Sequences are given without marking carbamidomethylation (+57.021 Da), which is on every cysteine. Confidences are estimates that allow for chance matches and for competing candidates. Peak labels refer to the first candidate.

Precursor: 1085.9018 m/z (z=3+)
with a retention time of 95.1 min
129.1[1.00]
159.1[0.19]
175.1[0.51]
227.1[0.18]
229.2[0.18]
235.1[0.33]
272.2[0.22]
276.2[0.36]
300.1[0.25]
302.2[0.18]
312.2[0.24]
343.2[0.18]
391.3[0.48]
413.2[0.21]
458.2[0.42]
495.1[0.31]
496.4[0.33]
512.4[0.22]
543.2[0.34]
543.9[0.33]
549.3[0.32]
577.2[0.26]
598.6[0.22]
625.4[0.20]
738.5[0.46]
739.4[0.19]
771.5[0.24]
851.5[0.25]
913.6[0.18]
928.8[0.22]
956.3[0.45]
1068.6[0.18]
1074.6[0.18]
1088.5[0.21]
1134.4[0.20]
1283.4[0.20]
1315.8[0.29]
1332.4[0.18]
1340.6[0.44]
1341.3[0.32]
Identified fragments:
| m/z | ion |
|---|---|
| 175.1 | y1+ |
| 391.3 | b3+ |
| 738.5 | y6+ |
| 956.3 | y25+++ |
| 1340.6 | y24++ |
| 276.2 | b2+ |
| 496.4 | y4+ |
| 549.3 | a4+ |
| 495.1 | b8++ or y8++ |
| 577.2 | b4+ |
| 851.5 | y7+ |
| 771.5 | y13++ |
| 312.2 | y2+ |
| 1088.5 | b9+ |
| 625.4 | y5+ |
| 1134.4 | y20++ or b20++ |
| 159.1 | W immonium |
| 739.4 | y6+ iso1 |
| 1068.6 | y9-NH3+ |
Matches:
#1 FKDWPSDLVGNNDLLNLTQPHIIEAIHR (prob. 0.99)
Modified residues: none | Monoisotopic mass: 3254.6836 Da | Precursor error: -0.0 ppm | Intensity explained: 50% | Protein's organism: Mycolicibacterium smegmatis | Stretches of unproven order: F1-K2, P5-V9, G10-L15, N16-H21, A25-I26

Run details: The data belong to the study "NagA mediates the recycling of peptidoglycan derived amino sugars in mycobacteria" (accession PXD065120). The sample material stems from Mycolicibacterium smegmatis. Sample conditions: material: whole cells; medium: Middlebrook 7H9; time: mid-exponential phase (OD600 0.8); genotype: wild type. The proteins were cleaved with trypsin. The instrument used was Orbitrap Fusion. Fragment m/z values are accurate only to about 0.5.